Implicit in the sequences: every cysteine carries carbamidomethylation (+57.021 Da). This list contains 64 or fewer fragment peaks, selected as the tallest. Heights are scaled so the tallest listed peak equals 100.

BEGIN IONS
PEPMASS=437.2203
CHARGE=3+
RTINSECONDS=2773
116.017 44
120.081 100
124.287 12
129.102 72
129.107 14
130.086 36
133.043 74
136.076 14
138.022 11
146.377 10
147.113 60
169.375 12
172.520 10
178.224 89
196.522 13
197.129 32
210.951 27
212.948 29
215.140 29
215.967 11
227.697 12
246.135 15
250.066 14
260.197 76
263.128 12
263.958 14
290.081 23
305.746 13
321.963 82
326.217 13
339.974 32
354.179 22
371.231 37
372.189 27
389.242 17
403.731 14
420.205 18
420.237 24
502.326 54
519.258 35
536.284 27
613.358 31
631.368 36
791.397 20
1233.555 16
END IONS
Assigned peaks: imm. F (120.08); y2 (260.20); imm. C(cam) (133.04); y1-H2O (129.10); y1 (147.11); y4 (502.33); y3-H2O (371.23); y1-NH3 (130.09); y5 (631.37); b4 (519.26); y5-H2O (613.36); b3 (372.19); b3-H2O (354.18); y6 (791.40); y3 (389.24)
Putative peptide: KNEFCEIELK
Posterior probability: 0.99
Formula: C57H92N14O19S | Calculated mass: 1308.6384 Da | Matched intensity: 50% | Bonds covered: 7 of 9 | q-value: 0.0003 | Protein: 6-cysteine protein P230p (PBANKA_0306000, A0A509AHL7) | Location: 1294-1303 | Order taken from the database: K1-E3

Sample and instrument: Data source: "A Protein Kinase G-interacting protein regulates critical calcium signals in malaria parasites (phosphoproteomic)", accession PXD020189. The sample was prepared from Plasmodium berghei ANKA. Protein digestion was performed with trypsin. The spectra were recorded on Orbitrap Fusion Lumos.